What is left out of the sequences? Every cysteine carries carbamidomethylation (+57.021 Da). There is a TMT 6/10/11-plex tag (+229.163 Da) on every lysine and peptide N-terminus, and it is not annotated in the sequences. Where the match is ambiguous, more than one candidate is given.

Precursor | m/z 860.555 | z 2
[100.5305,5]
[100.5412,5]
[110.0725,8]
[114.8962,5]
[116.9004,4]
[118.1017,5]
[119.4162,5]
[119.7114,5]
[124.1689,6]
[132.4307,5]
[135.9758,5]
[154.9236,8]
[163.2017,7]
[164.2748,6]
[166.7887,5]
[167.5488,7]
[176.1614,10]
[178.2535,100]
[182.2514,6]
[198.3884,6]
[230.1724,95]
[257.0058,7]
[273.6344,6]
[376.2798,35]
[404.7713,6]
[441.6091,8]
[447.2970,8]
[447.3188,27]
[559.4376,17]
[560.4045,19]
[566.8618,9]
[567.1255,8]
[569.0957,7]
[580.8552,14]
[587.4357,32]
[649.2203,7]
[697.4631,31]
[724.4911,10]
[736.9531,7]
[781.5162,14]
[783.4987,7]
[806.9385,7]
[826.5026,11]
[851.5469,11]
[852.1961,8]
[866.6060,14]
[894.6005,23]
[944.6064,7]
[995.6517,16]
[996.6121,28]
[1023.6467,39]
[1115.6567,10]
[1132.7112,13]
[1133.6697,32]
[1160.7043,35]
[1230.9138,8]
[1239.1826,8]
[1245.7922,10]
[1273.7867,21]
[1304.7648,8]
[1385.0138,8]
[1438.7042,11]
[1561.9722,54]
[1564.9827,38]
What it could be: {"KHGLEHLAK": "99%"}
Modified residues: only the fixed ones
Theoretical neutral mass: 1719.0764 Da
Intensity explained: 56%
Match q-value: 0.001
Protein: Methylenetetrahydrofolate reductase (Dhaf_0077, B8FY41)
Residues the ladder does not order: none
Peak assignments:
y1 376.2798
y2 447.3188
y3 560.4045
y4 697.4631
y5 826.5026
y7 996.6121
y8 1133.6697
b1 587.4357
b2 724.4911
b3 781.5162
b4 894.6005
b5 1023.6467
b6 1160.7043
b6++ 580.8552
b7 1273.7867
y8-H2O 1115.6567
a1 559.4376
a4 866.6060
a5 995.6517
a6 1132.7112
a7 1245.7922
parent-H2O++ 851.5469
imm(H) 110.0725
whole tag 230.1724

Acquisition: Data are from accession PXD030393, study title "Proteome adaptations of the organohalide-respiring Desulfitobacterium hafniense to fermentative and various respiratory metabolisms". The sample is from Desulfitobacterium hafniense DCB-2. Conditions of this sample: strain: DCB-2; material: cells; extract: OFF-Gel peptide fraction; fraction: 11. Cleavage enzyme: trypsin. Spectra were acquired by HCD fragmentation; the instrument was Orbitrap Fusion Lumos.